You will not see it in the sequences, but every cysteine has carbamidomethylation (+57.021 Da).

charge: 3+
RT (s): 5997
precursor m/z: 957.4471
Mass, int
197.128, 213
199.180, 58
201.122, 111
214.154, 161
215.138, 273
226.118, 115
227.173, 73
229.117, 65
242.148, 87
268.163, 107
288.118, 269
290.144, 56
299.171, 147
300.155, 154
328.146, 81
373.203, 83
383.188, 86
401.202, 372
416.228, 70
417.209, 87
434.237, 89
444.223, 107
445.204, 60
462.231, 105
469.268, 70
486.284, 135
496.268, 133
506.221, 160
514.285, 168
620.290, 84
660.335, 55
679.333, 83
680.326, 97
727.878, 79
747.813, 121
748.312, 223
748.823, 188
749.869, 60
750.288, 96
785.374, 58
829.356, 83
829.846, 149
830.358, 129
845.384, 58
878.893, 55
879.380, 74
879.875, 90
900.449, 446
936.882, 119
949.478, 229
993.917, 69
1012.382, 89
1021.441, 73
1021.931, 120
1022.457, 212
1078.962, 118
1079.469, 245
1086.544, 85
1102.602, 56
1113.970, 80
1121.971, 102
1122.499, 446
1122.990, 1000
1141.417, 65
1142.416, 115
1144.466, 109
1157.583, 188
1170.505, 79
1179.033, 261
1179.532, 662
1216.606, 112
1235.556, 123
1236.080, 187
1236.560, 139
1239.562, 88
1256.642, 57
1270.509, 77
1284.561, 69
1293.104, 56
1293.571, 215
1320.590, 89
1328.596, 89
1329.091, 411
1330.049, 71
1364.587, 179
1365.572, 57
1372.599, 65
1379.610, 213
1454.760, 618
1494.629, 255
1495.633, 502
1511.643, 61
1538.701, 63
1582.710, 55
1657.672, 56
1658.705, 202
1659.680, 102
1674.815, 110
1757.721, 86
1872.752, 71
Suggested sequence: ITADLLSNGIDVYPQ[Deamidated]KEFDEDSEDR - 70%; or ITADLLSN[Deamidated]GIDVYPQKEFDEDSEDR - 10%
Localization is not certain.
Measured neutral mass: 2869.319 Da
Peak annotations for the first candidate: 290.144: y2, 506.221: y4, 750.288: y6, 1012.382: y8, 1141.417: y9, 1495.633: y12, 748.312: y12^2, 1658.705: y13, 829.846: y13^2, 1757.721: y14, 879.380: y14^2, 1872.752: y15, 936.882: y15^2, 1021.931: y17^2, 1078.962: y18^2, 1122.499: y19^2, 1179.033: y20^2, 1235.556: y21^2, 1293.104: y22^2, 1328.596: y23^2, 215.138: b2, 401.202: b4, 514.285: b5, 1113.970: y19-NH3^2, 1170.505: y20-NH3^2, 1284.561: y22-NH3^2, 197.128: b2-H2O, 268.163: b3-H2O, 383.188: b4-H2O, 496.268: b5-H2O, 1454.760: b14-H2O, 288.118: TAD internal, 300.155: ADL internal, 879.875: y14^2 M+1, 1079.469: y18^2 M+1, 1179.532: y20^2 M+1

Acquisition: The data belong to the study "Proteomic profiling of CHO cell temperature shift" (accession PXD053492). The biological source of the sample is Cricetulus griseus. The study asks how lowering culture temperature changes the proteome of a monoclonal antibody-producing CHO-K1 cell line. Shake-flask cultures were grown at 37 °C, and after 48 h some flasks were shifted to 31 °C while the others stayed at 37 °C. Cells were sampled for label-free LC-MS/MS proteomics. The sample: strain: CHO-K1 (monoclonal antibody producing); material: cells; medium: SFM-II; treatment: temperature shift to 31 °C. Proteins were subjected to digestion with trypsin. Tandem mass spectra were obtained on Orbitrap Eclipse by means of HCD fragmentation.